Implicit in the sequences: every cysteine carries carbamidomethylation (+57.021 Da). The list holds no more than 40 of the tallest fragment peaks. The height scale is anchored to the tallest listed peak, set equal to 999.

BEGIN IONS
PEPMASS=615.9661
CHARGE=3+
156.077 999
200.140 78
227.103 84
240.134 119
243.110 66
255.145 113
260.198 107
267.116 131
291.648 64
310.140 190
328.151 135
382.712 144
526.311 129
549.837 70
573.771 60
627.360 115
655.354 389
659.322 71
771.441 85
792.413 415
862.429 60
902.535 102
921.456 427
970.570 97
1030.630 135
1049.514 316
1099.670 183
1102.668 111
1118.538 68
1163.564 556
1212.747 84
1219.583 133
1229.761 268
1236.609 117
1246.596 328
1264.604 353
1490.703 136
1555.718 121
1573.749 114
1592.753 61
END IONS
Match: RQIQEHEQNTPETVH (0.99)
Chemical formula: C76H120N26O28; Intensity explained: 70%; Specificity: one end was not made by the enzyme; Residues the ladder does not order: R1-Q4, P11-E12
Peak assignments: 156.077 is y1 | 227.103 is int PE | 243.110 is int QN | 255.145 is y2 | 291.648 is y5++ | 310.140 is int TPE-H2O | 328.151 is int TPE | 526.311 is b4 | 573.771 is b9-NH3++ | 627.360 is a5 | 655.354 is b5 | 792.413 is b6 | 921.456 is b7 | 1049.514 is b8 | 1163.564 is b9 | 1236.609 is a10 | 1246.596 is b10-H2O | 1264.604 is b10 | 1490.703 is b12 | 1573.749 is b13-H2O

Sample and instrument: Organism: Caenorhabditis elegans. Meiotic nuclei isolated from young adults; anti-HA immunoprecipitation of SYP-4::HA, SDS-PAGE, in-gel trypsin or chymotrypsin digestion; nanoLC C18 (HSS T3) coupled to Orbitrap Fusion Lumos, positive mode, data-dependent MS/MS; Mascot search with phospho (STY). Conditions of this sample: strain: syp-4::ha(ie29); gfp::cosa-1(meIs8); genotype: HA-tagged SYP-4, GFP-tagged COSA-1; material: meiotic nuclei from germline; time: young adult (48 hours after L1); medium: peptone-enriched nematode growth medium with E. coli OP50; treatment: bait: anti-HA antibody (SYP-4::HA); extract: anti-HA immunoprecipitation, in-gel digestion. Protease used: chymotrypsin.